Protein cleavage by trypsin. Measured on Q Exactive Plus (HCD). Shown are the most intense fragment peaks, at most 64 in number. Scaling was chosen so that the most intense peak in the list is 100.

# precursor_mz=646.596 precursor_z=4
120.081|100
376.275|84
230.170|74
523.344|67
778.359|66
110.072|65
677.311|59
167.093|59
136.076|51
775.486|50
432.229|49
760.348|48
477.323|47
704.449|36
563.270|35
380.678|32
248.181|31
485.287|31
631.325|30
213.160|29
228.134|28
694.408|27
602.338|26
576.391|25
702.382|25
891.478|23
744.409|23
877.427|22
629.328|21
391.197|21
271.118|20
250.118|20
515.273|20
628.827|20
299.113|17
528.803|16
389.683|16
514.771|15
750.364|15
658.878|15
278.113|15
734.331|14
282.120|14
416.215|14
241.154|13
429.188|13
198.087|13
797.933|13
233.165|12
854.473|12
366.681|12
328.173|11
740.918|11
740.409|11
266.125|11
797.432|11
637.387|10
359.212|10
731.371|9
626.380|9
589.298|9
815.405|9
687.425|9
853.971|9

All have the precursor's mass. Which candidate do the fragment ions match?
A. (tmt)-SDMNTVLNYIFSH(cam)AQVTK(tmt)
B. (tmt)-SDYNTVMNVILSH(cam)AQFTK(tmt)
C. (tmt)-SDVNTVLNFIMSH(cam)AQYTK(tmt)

Answer: A
The counts of b and y ions that match are 17 for A, 3 for B and 3 for C.

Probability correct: 0.90
Assignments: 110.07 is immonium H, 120.08 is immonium F, 136.08 is immonium Y, 213.16 is internal VL, 228.13 is internal LN, 230.17 is whole tag, 250.12 is internal NY-28, 266.13 is internal H(cam)A, 278.11 is internal NY, 282.12 is internal SH(cam), 376.28 is y1, 391.20 is internal LNY, 429.19 is internal FSH(cam), 432.23 is b2, 477.32 is y2, 485.29 is y6^2+, 528.80 is y7^2+, 563.27 is b3, 576.39 is y3, 602.34 is y8^2+, 658.88 is y9^2+, 677.31 is b4, 687.43 is y4-17, 704.45 is y4, 740.41 is y10^2+, 750.36 is a5, 760.35 is b5-18, 775.49 is y5, 778.36 is b5, 797.43 is y11^2+, 797.93 is y11^2+ isotope, 853.97 is y12^2+, 854.47 is y12^2+ isotope, 877.43 is b6